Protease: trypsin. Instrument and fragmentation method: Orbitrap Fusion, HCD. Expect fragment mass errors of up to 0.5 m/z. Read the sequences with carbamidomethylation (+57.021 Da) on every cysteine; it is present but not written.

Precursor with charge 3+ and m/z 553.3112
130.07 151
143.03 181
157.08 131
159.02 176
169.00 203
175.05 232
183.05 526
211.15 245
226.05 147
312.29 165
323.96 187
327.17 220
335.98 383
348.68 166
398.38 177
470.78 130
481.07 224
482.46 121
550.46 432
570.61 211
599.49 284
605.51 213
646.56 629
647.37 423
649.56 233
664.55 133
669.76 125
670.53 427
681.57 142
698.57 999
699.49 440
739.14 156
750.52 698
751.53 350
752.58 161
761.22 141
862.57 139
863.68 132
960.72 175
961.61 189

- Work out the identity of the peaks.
  398.38	b7^2
481.07	y8^2
550.46	y4
599.49	b5
649.56	y5
670.53	a6
681.57	b6-NH3
698.57	b6
699.49	b6+i
750.52	y6
751.53	y6+i
960.72	y8

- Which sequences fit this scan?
  QRAWGVPITVFVER
Est. probability: 99%
Close rivals: none

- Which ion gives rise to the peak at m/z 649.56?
  The identity of the m/z 649.56 peak is y5: the last 5 residues (VFVER), charge 1+.

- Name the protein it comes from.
  Isoleucine--tRNA ligase (ileS, A0AAX3WNY5), residues 511 to 524.